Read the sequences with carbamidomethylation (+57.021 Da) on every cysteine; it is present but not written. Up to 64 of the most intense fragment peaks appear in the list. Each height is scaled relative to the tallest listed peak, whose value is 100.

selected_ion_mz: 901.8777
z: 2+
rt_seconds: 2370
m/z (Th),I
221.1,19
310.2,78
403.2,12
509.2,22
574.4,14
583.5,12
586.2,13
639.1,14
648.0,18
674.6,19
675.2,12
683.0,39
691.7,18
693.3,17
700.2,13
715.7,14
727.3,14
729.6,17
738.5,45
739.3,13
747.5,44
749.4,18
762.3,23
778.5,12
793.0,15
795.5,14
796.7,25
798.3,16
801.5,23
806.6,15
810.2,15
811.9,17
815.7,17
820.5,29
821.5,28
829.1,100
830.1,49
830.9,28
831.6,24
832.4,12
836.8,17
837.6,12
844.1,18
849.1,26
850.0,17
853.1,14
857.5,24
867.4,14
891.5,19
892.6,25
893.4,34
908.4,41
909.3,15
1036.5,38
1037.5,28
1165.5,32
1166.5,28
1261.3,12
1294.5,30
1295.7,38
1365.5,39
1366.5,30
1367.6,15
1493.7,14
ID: ERYEDSQQEEAQYGA [very high, 99%]
Elemental formula: C74H107N21O32 | Theoretical neutral mass: 1801.7391 Da | Intensity explained: 42% | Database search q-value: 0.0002 | Protein's organism: Homo sapiens | Specificity: one end was not made by the enzyme | Order not fixed by the main ion series: E1-D5, S6-Q7
Assignments: 310.2: y3, 509.2: y5, 693.3: b5, 908.4: b7, 1036.5: b8, 1165.5: b9, 583.5: b9++, 1294.5: b10, 648.0: b10++, 1365.5: b11, 1493.7: b12, 747.5: b12++, 829.1: b13++, 857.5: b14++, 675.2: b5-H2O, 762.3: b6-H2O, 909.3: b7 13C, 1037.5: b8 13C, 1166.5: b9 13C, 1366.5: b11 13C

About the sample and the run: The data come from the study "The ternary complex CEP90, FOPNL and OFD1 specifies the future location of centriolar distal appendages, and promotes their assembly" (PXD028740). In terms of species, the sample is from Homo sapiens. Sample conditions: strain: HEK293 Flp-In T-REx; material: centrosome-nucleus complexes; extract: streptavidin pull-down (BioID). Proteolytic enzyme: trypsin. The instrument was Orbitrap Fusion, and the fragmentation method was CID. Fragment m/z values are accurate only to about 0.5.